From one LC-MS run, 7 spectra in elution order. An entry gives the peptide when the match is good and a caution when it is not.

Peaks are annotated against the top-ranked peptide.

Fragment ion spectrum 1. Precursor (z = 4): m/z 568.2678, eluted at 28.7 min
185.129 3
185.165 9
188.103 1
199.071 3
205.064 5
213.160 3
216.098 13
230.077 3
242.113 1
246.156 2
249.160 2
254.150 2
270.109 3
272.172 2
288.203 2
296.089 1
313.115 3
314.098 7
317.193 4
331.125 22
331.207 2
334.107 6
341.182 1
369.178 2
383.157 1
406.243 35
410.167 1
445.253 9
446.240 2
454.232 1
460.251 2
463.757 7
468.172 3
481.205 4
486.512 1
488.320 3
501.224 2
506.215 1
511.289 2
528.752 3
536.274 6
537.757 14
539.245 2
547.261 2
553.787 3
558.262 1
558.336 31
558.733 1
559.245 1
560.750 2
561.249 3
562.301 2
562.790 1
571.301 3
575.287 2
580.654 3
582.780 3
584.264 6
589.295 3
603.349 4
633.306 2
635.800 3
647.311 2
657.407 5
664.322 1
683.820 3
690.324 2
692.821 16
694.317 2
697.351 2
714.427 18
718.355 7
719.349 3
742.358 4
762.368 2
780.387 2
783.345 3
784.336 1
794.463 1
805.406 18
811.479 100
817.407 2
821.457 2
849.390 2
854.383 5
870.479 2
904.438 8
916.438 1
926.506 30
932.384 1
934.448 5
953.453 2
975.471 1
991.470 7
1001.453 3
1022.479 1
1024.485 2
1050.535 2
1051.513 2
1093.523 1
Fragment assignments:
536.274	y4
664.322	y5
454.232	y7(2+)
1022.479	y8
1093.523	y9
547.261	y9(2+)
582.780	y10(2+)
633.306	y11(2+)
690.324	y12(2+)
575.287	b5
647.311	y5-NH3
511.289	b5-CH4SO
558.262	b5-NH3
Top hit: KLGEM[Oxidation]W[Oxidation]NNTAADDKQPYEK
Certainty: low, 40%
Neutral mass: 2269.042 Da

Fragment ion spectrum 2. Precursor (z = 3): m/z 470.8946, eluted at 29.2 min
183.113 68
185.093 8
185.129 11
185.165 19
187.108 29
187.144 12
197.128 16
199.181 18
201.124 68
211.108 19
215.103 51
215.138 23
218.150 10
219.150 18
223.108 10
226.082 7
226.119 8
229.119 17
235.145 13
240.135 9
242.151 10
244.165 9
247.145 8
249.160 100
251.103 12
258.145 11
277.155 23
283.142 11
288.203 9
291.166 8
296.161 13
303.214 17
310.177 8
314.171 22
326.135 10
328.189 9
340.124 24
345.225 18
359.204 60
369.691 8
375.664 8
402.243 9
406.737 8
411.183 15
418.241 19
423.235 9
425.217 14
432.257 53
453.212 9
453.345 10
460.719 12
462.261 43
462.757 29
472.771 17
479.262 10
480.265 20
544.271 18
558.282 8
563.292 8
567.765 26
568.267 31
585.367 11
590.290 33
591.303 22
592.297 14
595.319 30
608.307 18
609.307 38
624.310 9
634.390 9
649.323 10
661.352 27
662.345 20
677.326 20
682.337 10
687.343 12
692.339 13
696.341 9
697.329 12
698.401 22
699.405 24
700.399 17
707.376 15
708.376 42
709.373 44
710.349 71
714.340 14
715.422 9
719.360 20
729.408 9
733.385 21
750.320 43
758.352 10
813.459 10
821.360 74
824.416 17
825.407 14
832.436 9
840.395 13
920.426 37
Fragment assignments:
303.214	y2
418.241	y3
590.290	y5
750.320	y6
375.664	y6(2+)
821.360	y7
411.183	y7(2+)
920.426	y8
460.719	y8(2+)
567.765	y10(2+)
624.310	y11(2+)
277.155	b2
661.352	b6
249.160	a2
296.161	int. AE[Methyl]V-H2O
310.177	int. LAE[Methyl]-H2O
314.171	int. AE[Methyl]V
328.189	int. LAE[Methyl]
568.267	y10(2+)+i
Top hit: YLAE[Methyl]VAC[Carbamidomethyl]GDDRK
Certainty: fairly high, 90%
Error: +0.7 ppm
Intensity explained: 26%
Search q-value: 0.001
Protein: 14-3-3 protein theta (YWHAQ, P27348)
Species: Homo sapiens
Neutral mass: 1409.662 Da

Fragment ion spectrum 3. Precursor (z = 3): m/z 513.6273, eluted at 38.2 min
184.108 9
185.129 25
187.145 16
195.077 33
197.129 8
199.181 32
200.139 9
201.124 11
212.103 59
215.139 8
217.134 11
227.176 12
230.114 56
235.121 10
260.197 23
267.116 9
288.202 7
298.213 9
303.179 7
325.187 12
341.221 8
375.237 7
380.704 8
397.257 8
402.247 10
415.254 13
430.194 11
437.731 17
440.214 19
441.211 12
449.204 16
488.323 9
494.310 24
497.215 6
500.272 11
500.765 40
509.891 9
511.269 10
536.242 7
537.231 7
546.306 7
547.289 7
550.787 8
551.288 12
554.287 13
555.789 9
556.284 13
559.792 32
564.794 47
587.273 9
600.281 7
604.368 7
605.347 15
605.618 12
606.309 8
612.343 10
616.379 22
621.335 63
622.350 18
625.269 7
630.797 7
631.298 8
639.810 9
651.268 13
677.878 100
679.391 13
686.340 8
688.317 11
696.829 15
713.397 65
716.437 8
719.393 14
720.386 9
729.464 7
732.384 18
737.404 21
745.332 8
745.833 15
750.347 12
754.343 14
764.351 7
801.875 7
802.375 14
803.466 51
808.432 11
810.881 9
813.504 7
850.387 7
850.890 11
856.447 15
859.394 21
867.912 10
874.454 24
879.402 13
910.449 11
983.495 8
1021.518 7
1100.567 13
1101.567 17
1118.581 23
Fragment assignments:
303.179	y2
402.247	y3
500.765	y8(2+)
564.794	y9(2+)
621.335	y10(2+)
677.878	y11(2+)
713.397	y12(2+)
185.129	b2
298.213	b3
983.495	y8-NH3
555.789	y9-H2O(2+)
556.284	y9-NH3(2+)
Top hit: LALIQPSREQ[Deamidated]VQR
Certainty: fairly high, 90%
Error: +1.6 ppm
Intensity explained: 25%
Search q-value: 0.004
Protein: Phosphoserine phosphatase (PSPH, P78330)
Species: Homo sapiens
Neutral mass: 1537.860 Da

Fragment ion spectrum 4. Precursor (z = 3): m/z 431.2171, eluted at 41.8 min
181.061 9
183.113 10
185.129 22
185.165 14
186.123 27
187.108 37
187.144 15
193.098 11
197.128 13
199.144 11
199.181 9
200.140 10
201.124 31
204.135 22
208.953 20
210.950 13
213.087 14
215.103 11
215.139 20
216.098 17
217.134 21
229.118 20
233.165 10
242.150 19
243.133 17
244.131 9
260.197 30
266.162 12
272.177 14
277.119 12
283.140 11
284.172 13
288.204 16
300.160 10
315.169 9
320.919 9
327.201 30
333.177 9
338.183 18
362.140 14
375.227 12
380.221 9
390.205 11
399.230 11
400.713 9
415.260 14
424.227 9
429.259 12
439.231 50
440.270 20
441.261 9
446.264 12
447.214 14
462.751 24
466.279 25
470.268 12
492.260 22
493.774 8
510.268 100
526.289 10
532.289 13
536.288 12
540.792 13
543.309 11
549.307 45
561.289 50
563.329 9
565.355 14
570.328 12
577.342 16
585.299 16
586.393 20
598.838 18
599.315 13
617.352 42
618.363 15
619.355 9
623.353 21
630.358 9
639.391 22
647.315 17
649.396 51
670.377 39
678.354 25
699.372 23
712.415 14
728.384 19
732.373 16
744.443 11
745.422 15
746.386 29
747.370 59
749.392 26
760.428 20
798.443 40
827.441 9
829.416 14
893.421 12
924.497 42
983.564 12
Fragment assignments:
284.172	y2
532.289	y4
647.315	y5
746.386	y6
893.421	y7
447.214	y7(2+)
185.129	b2
399.230	b4
266.162	y2-H2O
Top hit: ALDVM[Oxidation]VS[Formyl]TFHK
Certainty: low, 40%
Neutral mass: 1290.629 Da

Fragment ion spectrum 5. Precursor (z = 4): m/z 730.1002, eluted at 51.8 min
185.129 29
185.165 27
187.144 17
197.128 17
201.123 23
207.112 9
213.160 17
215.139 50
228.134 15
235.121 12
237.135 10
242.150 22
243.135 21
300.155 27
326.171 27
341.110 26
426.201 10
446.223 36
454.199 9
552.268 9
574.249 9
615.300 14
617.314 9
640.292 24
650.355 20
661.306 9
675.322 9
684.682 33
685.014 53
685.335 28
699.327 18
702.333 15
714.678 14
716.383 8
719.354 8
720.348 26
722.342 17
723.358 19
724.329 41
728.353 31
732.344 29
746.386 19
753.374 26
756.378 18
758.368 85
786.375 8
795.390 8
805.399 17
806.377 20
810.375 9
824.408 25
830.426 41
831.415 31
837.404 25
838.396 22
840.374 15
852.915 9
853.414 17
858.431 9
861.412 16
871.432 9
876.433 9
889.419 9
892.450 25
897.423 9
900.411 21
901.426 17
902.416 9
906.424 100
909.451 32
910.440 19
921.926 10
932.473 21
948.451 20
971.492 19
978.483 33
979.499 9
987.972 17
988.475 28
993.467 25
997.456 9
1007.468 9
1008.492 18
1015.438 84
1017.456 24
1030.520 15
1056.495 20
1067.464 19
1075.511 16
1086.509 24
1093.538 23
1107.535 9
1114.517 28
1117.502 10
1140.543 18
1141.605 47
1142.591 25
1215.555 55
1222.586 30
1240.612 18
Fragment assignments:
831.415	y8
932.473	y9
201.123	b2
892.450	b8
1007.468	b9
876.433	b17(2+)
300.155	y6-NH3(2+)
810.375	y16-H2O(2+)
824.408	b16-NH3(2+)
Top hit: SLGRYTDVDTGLGTDLSMTTQSGDLPSK isolated at M+2
Certainty: very low, 35%
Close rivals: MSSGAASGTGRGRPRGGGPGPGDPPPSETHK isolated at M+2 (very low, 5%)
Neutral mass: 2916.372 Da (M+2 peak)

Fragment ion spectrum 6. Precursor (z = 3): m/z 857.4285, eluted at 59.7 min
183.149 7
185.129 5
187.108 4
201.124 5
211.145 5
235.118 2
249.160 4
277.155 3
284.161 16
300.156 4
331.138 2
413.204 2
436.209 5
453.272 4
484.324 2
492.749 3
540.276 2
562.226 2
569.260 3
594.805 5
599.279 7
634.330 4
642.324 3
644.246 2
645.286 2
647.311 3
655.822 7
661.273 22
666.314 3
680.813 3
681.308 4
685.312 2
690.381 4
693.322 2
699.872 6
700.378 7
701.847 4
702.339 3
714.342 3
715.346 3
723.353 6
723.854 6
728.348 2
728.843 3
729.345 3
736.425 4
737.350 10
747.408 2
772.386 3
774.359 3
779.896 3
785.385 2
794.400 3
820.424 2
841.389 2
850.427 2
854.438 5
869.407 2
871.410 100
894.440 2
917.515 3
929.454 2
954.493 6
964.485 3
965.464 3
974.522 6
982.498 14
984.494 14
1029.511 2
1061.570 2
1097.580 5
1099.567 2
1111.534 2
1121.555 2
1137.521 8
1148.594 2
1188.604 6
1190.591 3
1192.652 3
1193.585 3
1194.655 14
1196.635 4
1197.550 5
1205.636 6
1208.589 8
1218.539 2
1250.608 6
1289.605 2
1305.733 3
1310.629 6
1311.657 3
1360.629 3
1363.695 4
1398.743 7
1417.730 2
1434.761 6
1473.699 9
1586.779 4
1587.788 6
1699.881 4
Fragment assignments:
661.273	y5
331.138	y5(2+)
774.359	y6
871.410	y7
436.209	y7(2+)
984.494	y8
492.749	y8(2+)
1097.580	y9
1193.585	y20(2+)
185.129	b2
1197.550	b11
599.279	b11(2+)
1310.629	b12
655.822	b12(2+)
1473.699	b13
737.350	b13(2+)
1586.779	b14
1699.881	b15
644.246	y5-NH3
647.311	b12-NH3(2+)
728.348	b13-H2O(2+)
728.843	b13-NH3(2+)
785.385	b14-NH3(2+)
183.149	int. IP-CO
211.145	int. IP
249.160	int. LY-CO
277.155	int. LY
729.345	b13-NH3(2+)+i
1587.788	b14+i
Top hit: LAASQ[Deamidated]SRTHEDLYIIPIPNC[Carbamidomethyl]DR
Certainty: low, 40%
Close rivals: LAASQSR[Deamidated]THEDLYIIPIPNC[Carbamidomethyl]DR (low, 40%)
Neutral mass: 2569.264 Da

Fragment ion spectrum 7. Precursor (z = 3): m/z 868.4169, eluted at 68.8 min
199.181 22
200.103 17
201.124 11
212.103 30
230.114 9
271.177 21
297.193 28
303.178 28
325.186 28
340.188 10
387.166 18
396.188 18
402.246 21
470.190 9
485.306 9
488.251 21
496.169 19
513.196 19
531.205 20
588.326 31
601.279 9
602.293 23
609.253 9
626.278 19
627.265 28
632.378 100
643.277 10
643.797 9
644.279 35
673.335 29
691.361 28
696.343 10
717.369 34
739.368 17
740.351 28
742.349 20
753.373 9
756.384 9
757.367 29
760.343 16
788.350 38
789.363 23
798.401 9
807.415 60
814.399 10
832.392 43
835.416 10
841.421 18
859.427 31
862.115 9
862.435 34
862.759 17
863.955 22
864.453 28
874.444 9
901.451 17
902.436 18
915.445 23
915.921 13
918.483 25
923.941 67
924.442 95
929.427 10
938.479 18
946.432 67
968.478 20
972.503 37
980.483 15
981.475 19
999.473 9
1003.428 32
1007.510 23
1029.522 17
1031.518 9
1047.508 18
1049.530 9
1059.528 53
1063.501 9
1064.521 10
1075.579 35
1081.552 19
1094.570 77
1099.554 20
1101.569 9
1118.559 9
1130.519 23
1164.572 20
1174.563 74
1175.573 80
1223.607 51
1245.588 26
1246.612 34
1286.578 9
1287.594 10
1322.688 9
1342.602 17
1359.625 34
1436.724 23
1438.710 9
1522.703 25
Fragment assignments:
303.178	y2
402.246	y3
588.326	y4
717.369	y5
832.392	y6
946.432	y7
1059.528	y8
1174.563	y9
1245.588	y10
1359.625	y11
1522.703	y12
923.941	y16(2+)
980.483	y17(2+)
531.205	b4
644.279	b5
757.367	b6
968.478	b9
1081.552	b10
814.399	y6-H2O
929.427	y7-NH3
1342.602	y11-NH3
1164.572	y20-NH3(2+)
513.196	b4-H2O
626.278	b5-H2O
627.265	b5-NH3
739.368	b6-H2O
740.351	b6-NH3
1064.521	b10-NH3
999.473	b18-H2O(2+)
212.103	int. PGG
325.186	int. IPGG
488.251	int. PGGIY
602.293	int. PGGIYN
924.442	y16(2+)+i
1175.573	y9+i
Top hit: EEDR[Deamidated]IIPGGIYNADLNDEWVQR
Certainty: fairly high, 90%
Error: -0.4 ppm
Intensity explained: 45%
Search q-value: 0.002
Protein: Cystatin-SN (CST1, P01037)
Species: Homo sapiens
Neutral mass: 2602.229 Da

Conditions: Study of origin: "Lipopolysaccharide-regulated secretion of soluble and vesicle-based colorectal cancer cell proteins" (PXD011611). The sample derives from Homo sapiens. Digestion protease: trypsin. Spectra from Q Exactive, fragmentation method HCD.